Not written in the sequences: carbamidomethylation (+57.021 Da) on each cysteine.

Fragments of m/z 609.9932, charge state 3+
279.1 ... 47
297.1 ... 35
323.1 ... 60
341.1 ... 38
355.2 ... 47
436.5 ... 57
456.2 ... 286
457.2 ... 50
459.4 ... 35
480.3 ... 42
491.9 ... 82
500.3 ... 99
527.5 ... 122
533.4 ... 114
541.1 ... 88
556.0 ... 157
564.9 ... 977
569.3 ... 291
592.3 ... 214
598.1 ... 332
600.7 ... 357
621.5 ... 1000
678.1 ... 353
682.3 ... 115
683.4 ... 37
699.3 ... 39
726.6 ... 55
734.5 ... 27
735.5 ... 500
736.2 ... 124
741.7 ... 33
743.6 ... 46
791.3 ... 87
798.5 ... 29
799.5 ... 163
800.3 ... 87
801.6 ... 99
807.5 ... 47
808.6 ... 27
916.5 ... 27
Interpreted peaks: y6 743.6, y8++ +GA 436.5, y10++ +EQ 564.9, y11++ +I 621.5, y12++ +L 678.1, y13++ +D 735.5, y14++ +Q 799.5, y14+++ 533.4, y10-H2O++ 556.0, b3-H2O 341.1, b4-H2O 456.2, b5-H2O 569.3, b6-H2O 682.3, y9++ or y4-NH3 500.3, b6-H2O isotope 683.4
First choice: ETQDLIEQGALLQAHR[+6.0201] [0.99]
Error: -0.2 ppm
Explained intensity: 66%
Bond coverage: 7 of 15
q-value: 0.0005
Source protein: Exocyst complex component 3 (EXOC3, O60645)
Species: Homo sapiens
Measured neutral mass: 1826.958 Da
Order taken from the database: E1-T2, E7-Q8, G9-A10, L11-R16

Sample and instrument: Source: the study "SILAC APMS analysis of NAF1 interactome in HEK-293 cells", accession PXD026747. organism=Homo sapiens. Sample details: strain: Flp-In T-REx 293; material: cells; time: 3 h induction. Cleaved with trypsin. What were the spectra measured on? LTQ Orbitrap Elite. Expect fragment mass errors of up to 0.5 m/z.